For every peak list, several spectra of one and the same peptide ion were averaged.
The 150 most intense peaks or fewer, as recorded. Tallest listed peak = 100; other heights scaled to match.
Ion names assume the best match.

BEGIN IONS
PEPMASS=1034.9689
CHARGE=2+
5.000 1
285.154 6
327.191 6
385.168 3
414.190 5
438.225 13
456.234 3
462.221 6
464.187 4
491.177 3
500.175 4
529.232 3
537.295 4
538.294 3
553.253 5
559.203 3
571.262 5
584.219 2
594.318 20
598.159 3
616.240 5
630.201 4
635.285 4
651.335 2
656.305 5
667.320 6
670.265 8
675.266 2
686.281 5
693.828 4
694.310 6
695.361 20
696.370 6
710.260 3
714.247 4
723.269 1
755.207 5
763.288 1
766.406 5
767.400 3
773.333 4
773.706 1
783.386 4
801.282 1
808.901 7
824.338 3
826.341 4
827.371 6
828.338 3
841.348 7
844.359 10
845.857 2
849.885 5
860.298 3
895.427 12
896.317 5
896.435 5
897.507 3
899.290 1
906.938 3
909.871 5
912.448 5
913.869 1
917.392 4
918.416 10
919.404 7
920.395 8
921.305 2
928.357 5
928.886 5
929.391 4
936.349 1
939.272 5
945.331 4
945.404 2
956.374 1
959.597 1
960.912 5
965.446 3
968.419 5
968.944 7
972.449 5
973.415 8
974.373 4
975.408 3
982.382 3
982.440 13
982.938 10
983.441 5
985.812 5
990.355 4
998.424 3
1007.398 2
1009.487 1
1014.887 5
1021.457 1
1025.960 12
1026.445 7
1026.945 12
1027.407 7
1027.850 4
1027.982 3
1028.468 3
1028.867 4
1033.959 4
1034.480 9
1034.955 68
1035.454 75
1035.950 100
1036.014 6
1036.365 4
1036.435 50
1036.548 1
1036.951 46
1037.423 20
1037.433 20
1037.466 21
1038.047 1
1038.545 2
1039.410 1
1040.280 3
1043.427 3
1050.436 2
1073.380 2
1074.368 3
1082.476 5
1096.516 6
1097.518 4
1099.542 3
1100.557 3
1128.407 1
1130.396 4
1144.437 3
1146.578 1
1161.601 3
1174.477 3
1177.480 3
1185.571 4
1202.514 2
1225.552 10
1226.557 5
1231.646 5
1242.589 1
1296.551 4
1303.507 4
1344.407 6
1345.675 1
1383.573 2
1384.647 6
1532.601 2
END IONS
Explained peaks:
| m/z | ion |
|---|---|
| 1035.950 | p²⁺ 13C2 |
| 1035.454 | p²⁺ 13C |
| 1034.955 | p²⁺ |
| 1036.435 | p²⁺ 13C3 |
| 594.318 | y6 |
| 695.361 | y7 |
| 438.225 | y4 |
| 1026.945 | p-NH3²⁺ 13C |
| 1025.960 | p-H2O²⁺ |
| 895.427 | y9 |
| 844.359 | b8 |
| 1225.552 | y12 |
| 973.415 | b9 |
| 920.395 | y18-NH3²⁺ |
| 1026.445 | p-NH3²⁺ |
| 327.191 | b3 |
| 1096.516 | y11 |
| 696.370 | y7 13C |
| 686.281 | b6 |
| 766.406 | y8 |
| 553.253 | b5-H2O |
| 928.886 | y18²⁺ |
| 571.262 | b5 |
| 896.435 | y9 13C |
| 1226.557 | y12 13C |
| 773.333 | b7 |
| 929.391 | y18²⁺ 13C |
| 1296.551 | y13 |
| 1097.518 | y11 13C |
| 826.341 | b8-H2O |
| 1303.507 | b12 |
| 537.295 | y5 |
| 456.234 | b4 |
| 767.400 | y8 13C |
| 1043.427 | b10-NH3 |
| 1174.477 | b11 |
| 945.404 | a9 |
| 1532.601 | b15 |
| 1383.573 | y14 |
| 1009.487 | y10 |
| 956.374 | b9-NH3 |
ID: VLNEDDSAESNEATGVFGSK
Posterior probability: 0.99
Chemical formula: C85H133N23O37; Monoisotopic mass: 2067.9233 Da; Order not shown by the fragments: V1-L2, F17-K20

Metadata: Sample origin: Zea mays. Which fragmentation method? CID.